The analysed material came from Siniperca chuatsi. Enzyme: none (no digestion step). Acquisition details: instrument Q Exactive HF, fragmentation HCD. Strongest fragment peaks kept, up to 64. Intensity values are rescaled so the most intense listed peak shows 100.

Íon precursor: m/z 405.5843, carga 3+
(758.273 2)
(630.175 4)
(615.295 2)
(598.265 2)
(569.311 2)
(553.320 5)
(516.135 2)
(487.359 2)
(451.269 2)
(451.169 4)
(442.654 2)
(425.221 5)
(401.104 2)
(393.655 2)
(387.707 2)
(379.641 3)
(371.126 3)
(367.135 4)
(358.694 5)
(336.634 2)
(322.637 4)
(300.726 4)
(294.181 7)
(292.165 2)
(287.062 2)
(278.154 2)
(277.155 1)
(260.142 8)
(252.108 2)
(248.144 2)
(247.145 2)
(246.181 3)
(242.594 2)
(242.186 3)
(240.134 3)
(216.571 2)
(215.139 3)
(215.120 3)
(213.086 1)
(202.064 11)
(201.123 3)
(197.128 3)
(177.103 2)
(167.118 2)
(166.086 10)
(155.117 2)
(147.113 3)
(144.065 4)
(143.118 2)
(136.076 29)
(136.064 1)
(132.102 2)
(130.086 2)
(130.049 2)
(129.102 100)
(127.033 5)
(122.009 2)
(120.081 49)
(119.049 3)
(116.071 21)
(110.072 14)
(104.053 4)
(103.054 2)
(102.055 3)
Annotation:
- y(2), 246.181
- y(4), 487.359
- y(5)++, 300.726
- b(5), 615.295
- b(2)-H2O, 240.134
- b(5)-NH3, 598.265
- immonium E, 102.055
Sequence: KEIEDLKIKV (likely, 65%)
Precursor neutral mass: 1213.731 Da